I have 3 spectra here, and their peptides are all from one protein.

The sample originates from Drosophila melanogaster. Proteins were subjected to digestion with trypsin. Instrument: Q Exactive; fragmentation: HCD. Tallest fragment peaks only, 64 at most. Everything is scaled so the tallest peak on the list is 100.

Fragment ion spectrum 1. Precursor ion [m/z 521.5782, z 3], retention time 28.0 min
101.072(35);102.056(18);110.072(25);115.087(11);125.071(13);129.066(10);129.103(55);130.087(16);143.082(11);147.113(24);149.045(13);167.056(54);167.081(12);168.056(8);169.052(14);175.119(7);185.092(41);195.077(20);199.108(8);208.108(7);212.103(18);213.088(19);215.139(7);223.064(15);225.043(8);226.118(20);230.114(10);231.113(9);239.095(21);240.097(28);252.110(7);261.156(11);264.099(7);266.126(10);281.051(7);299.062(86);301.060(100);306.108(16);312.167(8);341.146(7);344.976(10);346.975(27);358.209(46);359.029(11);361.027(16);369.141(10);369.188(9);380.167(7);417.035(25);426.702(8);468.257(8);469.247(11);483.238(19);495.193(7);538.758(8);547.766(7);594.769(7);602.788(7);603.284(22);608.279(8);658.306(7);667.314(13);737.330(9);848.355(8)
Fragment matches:
| m/z | ion |
|---|---|
| 101.072 | immonium Q |
| 102.056 | immonium E |
| 110.072 | immonium H |
| 129.103 | y1-H2O |
| 130.087 | y1-NH3 |
| 147.113 | y1 |
| 185.092 | a2 |
| 195.077 | b2-H2O |
| 213.088 | b2 |
| 261.156 | y2 |
| 312.167 | y5++ |
| 341.146 | b3 |
| 358.209 | y3 |
| 369.188 | y6++ |
| 380.167 | int(NHQ) |
| 426.702 | y7++ |
| 468.257 | y4-H2O |
| 483.238 | y12+++ |
| 495.193 | int(DNHQ) |
| 538.758 | y9-H2O++ |
| 547.766 | y9++ |
| 602.788 | y10-H2O++ |
| 603.284 | y10-NH3++ |
| 667.314 | y11-NH3++ |
Possible identities:
- DPQQELDNHQPNK [confident]

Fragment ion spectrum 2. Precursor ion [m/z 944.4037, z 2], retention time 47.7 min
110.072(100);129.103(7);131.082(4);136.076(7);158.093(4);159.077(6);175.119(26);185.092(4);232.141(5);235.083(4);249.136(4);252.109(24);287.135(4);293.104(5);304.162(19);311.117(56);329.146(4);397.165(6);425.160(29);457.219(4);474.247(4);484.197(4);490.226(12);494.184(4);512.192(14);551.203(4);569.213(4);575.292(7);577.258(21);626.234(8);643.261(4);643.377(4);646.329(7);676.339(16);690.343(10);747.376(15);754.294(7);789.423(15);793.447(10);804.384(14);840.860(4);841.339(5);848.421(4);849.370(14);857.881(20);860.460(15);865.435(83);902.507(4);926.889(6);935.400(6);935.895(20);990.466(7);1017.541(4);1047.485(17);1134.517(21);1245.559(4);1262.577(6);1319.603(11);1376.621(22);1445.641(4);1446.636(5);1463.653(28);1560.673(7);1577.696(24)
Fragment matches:
| m/z | ion |
|---|---|
| 110.072 | immonium H |
| 158.093 | y1-NH3 |
| 175.119 | y1 |
| 252.109 | int(HN) |
| 287.135 | y2-NH3 |
| 293.104 | b2-H2O |
| 304.162 | y2 |
| 311.117 | b2 |
| 397.165 | a3 |
| 425.160 | b3 |
| 484.197 | a4 |
| 490.226 | y4 |
| 494.184 | b4-H2O |
| 512.192 | b4 |
| 551.203 | b5-H2O |
| 569.213 | b5 |
| 577.258 | y5 |
| 626.234 | b6 |
| 690.343 | y6 |
| 754.294 | b7 |
| 804.384 | y7 |
| 849.370 | y16-NH3++ |
| 857.881 | y16++ |
| 935.400 | p-H2O++ |
| 935.895 | p-NH3++ |
| 990.466 | y8 |
| 1047.485 | y9 |
| 1134.517 | y10 |
| 1245.559 | y11-NH3 |
| 1262.577 | y11 |
| 1319.603 | y12 |
| 1376.621 | y13 |
| 1445.641 | y14-H2O |
| 1446.636 | y14-NH3 |
| 1463.653 | y14 |
| 1560.673 | y15-NH3 |
| 1577.696 | y15 |
Possible identities:
- (+42.01)-MHNSGGQSGWNLSGEER [confident]

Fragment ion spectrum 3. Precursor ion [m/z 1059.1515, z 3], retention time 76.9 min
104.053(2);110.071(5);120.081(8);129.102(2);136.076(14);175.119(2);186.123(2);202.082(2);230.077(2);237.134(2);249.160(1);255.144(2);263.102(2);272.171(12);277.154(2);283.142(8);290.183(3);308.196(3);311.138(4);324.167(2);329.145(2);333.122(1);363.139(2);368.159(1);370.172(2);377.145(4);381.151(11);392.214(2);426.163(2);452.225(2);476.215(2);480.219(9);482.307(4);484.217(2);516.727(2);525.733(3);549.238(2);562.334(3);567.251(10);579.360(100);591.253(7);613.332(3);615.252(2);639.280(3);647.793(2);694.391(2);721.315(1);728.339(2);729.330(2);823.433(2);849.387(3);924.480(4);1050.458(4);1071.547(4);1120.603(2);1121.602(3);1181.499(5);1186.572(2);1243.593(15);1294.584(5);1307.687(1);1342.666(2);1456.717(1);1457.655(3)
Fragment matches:
| m/z | ion |
|---|---|
| 104.053 | immonium M |
| 110.071 | immonium H |
| 120.081 | immonium F |
| 136.076 | immonium Y |
| 175.119 | y1 |
| 202.082 | int(SN) |
| 230.077 | int(DN) |
| 237.134 | int(HV) |
| 249.160 | int(LY-CO) |
| 255.144 | y2-NH3 |
| 263.102 | int(FD) |
| 272.171 | y2 |
| 277.154 | int(LY) |
| 283.142 | int(PGQ) |
| 290.183 | y5++ |
| 308.196 | int(PPL) |
| 311.138 | int(YF) |
| 324.167 | int(HVS) |
| 329.145 | int(DNV) |
| 333.122 | int(SNM) |
| 363.139 | b3-H2O |
| 370.172 | int(SPGQ) |
| 377.145 | int(FDN) |
| 381.151 | b3 |
| 426.163 | int(YFD) |
| 452.225 | a4 |
| 476.215 | int(FDNV) |
| 480.219 | b4 |
| 482.307 | y4 |
| 484.217 | int(PGQSN) |
| 516.727 | b10-H2O++ |
| 525.733 | b10++ |
| 549.238 | b5-H2O |
| 562.334 | y5-NH3 |
| 567.251 | b5 |
| 579.360 | y5 |
| 591.253 | b11++ |
| 615.252 | int(PGQSNM) |
| 639.280 | b12-NH3++ |
| 647.793 | b12++ |
| 694.391 | y6 |
| 729.330 | b13++ |
| 823.433 | y7 |
| 849.387 | b8 |
| 924.480 | y8 |
| 1050.458 | b10 |
| 1071.547 | y9 |
| 1181.499 | b11 |
| 1186.572 | y10 |
| 1243.593 | y11 |
| 1294.584 | b12 |
| 1342.666 | y12 |
| 1456.717 | y13 |
| 1457.655 | b13 |
Possible identities:
- DQHVSPGQSNMLYFDNVGDFTEDPPLPR [confident]

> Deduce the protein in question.
Protein mushroom body miniature (mbm, Q9VPM5).

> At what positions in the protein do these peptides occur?
MHNSGGQSGWNLSGEER (1-17), DPQQELDNHQPNK (70-82), DQHVSPGQSNMLYFDNVGDFTEDPPLPR (123-150).

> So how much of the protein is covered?
That is 58 of 539 residues, so 11%.